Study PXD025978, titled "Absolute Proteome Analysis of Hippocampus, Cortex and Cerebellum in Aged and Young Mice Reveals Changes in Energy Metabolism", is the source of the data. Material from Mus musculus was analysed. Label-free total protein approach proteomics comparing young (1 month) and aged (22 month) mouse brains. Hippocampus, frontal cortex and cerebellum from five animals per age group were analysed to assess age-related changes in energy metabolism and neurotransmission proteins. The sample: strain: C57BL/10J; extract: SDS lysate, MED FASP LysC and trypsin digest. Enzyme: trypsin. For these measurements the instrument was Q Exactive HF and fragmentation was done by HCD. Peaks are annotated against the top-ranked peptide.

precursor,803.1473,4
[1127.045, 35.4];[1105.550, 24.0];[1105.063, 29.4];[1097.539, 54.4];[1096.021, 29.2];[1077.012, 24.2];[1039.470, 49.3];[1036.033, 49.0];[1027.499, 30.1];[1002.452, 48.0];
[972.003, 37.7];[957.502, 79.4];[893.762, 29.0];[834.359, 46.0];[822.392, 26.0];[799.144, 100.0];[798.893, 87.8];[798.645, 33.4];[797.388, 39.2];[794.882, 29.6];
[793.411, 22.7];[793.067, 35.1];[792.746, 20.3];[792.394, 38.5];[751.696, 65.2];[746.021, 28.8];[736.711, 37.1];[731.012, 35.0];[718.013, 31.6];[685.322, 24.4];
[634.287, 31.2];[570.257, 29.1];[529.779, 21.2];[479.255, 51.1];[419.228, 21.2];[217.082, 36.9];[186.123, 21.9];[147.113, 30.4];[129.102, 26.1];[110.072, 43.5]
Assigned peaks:
mz,ion
799.144,parent-NH3^4 13C
798.893,parent-NH3^4
957.502,y9
751.696,b21^3
479.255,y9^2
1036.033,y19^2
1002.452,b10
834.359,b8
110.072,immonium H
972.003,y18^2
736.711,y20^3
217.082,int(ES)
1127.045,b21^2
798.645,parent-H2O^4
718.013,b20^3
634.287,b12^2
147.113,y1
570.257,b11^2
129.102,y1-H2O
822.392,b23^3
419.228,y4
529.779,y10^2
792.746,y22^3
Peptide: SREESSGTPAHQLNLRGCEVTPDVNISGQK
Conf.: 90%
Modified residues: none
Molecular formula: C131H217N43O49S
Error: +2.2 ppm
Explained intensity: 64%
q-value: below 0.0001
From protein: Fermitin family homolog 2 (Fermt2, Q8CIB5)
Residues: 409-438
Stretches of unproven order: S1-T8, P9-A10, L13-V20, P22-D23, V24-I26, S27-Q29